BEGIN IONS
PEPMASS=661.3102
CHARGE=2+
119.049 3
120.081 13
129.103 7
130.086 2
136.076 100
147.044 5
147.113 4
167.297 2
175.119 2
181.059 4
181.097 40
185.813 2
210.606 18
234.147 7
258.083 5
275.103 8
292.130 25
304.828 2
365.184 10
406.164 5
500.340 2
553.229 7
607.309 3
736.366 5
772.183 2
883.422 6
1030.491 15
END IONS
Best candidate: YQFFEEIMSK
Estimated confidence: 99%
Runners-up: none
Backbone bonds with an ion: 6 of 9
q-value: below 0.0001
Protein: tRNA(Ile)-lysidine synthase (tilS, P37563)
Protein positions: 106-115
Protein's organism: Bacillus subtilis
Annotation: 136.076 -> Y immonium; 292.130 -> b2; 1030.491 -> y8; 120.081 -> F immonium; 365.184 -> y3; 275.103 -> b2-NH3; 234.147 -> y2; 553.229 -> internal-FFEE; 129.103 -> y1-H2O; 883.422 -> y7; 406.164 -> internal-FEE; 147.113 -> y1; 607.309 -> y5; 130.086 -> y1-NH3

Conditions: The origin of the sample is Bacillus subtilis subsp. subtilis str. 168. Sample conditions: strain: 168. The digest was prepared with trypsin. Recorded on Q Exactive.